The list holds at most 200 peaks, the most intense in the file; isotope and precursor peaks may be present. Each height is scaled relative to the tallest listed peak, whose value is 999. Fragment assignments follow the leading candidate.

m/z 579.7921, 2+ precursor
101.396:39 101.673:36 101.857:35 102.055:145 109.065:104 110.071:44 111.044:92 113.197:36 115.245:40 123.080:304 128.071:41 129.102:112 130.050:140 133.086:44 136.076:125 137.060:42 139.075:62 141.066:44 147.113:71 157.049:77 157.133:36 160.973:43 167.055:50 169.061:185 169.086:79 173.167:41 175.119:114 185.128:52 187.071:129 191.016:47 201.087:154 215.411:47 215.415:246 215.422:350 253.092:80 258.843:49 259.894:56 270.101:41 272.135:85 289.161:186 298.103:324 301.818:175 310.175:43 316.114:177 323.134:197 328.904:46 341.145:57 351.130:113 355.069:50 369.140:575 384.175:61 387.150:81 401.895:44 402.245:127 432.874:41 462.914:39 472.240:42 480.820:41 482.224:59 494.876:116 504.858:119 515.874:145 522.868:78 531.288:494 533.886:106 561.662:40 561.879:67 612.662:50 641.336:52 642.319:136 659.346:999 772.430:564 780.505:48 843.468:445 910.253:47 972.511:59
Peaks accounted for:
175.12	y1
289.16	y2
402.25	y3
531.29	y4
659.35	y5
772.43	y6
843.47	y7
972.51	y8
187.07	b2
316.11	b3
387.15	b4
272.14	y2-NH3
641.34	y5-H2O
642.32	y5-NH3
169.06	b2-H2O
298.10	b3-H2O
369.14	b4-H2O
482.22	b5-H2O
102.06	a1
157.13	int AL-CO
185.13	int AL
201.09	int EA
Best hit: EGEALQELNR
How sure: very high
Formula: C47H79N15O19
Precursor error: +1.7 ppm
Taxon: Synechocystis sp.
Residues whose order the peaks leave open: E1-G2

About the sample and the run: Taxonomy: Synechocystis sp. PCC 6803. Experimental condition: strain: PCC 6803 wild type; material: cells; genotype: wild type carrying rhamnose-inducible FLAG-tagged protein plasmid; medium: CD medium, high-density cultivation; time: 24 h after rhamnose induction; extract: anti-FLAG co-immunoprecipitation eluate. The digestion used trypsin. Acquisition was done on Q Exactive HF. Fragment m/z values are singly charged equivalents where a charge could be assigned, and as recorded otherwise.